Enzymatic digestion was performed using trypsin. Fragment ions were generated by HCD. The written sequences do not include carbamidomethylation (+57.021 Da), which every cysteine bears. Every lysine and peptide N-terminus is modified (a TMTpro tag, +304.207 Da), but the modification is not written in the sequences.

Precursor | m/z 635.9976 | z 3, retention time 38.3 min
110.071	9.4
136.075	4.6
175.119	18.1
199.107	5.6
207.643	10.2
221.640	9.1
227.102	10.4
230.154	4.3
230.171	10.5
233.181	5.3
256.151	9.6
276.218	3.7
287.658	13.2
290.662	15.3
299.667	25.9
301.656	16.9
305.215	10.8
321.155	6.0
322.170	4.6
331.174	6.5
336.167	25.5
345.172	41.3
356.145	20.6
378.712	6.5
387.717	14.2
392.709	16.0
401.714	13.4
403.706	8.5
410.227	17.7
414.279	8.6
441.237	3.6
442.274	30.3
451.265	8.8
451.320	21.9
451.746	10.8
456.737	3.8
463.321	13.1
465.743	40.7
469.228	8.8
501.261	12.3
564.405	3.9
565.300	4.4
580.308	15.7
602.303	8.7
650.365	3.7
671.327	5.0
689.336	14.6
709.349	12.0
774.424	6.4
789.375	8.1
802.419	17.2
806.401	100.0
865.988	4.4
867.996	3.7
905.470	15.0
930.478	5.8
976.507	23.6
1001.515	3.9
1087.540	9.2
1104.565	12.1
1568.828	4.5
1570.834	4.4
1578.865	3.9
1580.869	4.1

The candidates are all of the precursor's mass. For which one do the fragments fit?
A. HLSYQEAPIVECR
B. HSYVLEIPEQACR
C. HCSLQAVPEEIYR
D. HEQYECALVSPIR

It's C: HCSLQAVPEEIYR. Number of matched b and y ions: 3 for A, 4 for B, 21 for C and 3 for D.

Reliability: 99%
Matched peaks:
- y1, 175.12
- y3, 451.27
- y4, 580.31
- y5, 709.35
- y6, 806.40
- y6++, 403.71
- y7, 905.47
- y8, 976.51
- y9, 1104.57
- b1, 442.27
- b1++, 221.64
- b2, 602.30
- b2++, 301.66
- b3, 689.34
- b3++, 345.17
- b4, 802.42
- b4++, 401.71
- b5, 930.48
- b5++, 465.74
- b6, 1001.52
- b6++, 501.26
- y2-NH3, 321.16
- y6-NH3, 789.38
- y9-NH3, 1087.54
- b3-H2O, 671.33
- b3-H2O++, 336.17
- b4-H2O++, 392.71
- b5-H2O++, 456.74
- a1, 414.28
- a4, 774.42
- internal-PE-CO, 199.11
- internal-PE, 227.10
- internal-PEE, 356.15
- internal-PEEI, 469.23
- immonium H, 110.07
- immonium Y, 136.08
- tag ion, 305.22